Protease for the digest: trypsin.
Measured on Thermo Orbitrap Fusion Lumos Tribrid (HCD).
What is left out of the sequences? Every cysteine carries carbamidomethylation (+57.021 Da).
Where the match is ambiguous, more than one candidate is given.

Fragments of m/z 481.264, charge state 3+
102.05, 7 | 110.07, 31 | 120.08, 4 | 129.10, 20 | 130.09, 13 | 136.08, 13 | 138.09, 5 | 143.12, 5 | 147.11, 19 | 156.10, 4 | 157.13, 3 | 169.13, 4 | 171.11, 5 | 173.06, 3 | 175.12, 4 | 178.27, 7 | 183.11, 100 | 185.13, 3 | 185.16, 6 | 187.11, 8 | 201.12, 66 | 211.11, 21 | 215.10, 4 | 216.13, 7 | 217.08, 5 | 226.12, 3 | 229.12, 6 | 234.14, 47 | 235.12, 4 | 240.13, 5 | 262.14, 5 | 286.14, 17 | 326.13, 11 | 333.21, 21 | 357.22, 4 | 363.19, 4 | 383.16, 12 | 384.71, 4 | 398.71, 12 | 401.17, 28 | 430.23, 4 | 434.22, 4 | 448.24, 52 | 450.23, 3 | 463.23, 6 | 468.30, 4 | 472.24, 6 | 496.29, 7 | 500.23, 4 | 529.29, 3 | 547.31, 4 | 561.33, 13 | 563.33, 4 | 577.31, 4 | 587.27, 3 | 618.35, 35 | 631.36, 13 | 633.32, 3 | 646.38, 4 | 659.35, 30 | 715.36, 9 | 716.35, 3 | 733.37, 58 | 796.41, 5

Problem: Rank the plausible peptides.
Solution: REPLYHVIATDK - near certain

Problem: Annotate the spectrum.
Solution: 102.05 [immonium E] | 110.07 [immonium H] | 129.10 [y1-18] | 130.09 [y1-17] | 136.08 [immonium Y] | 147.11 [y1] | 240.13 [b4-17^2] | 262.14 [y2] | 363.19 [y3] | 398.71 [b6^2] | 434.22 [y4] | 448.24 [b7^2] | 496.29 [b4] | 547.31 [y5] | 631.36 [a5] | 646.38 [y6] | 659.35 [b5] | 796.41 [b6]
Likely co-fragmented peptide: EVDGLDVSK/2 at m/z 481.24, with 229.12 [b2] | 234.14 [y2] | 333.21 [y3] | 401.17 [b4] | 561.33 [y5] | 618.35 [y6] | 733.37 [y7]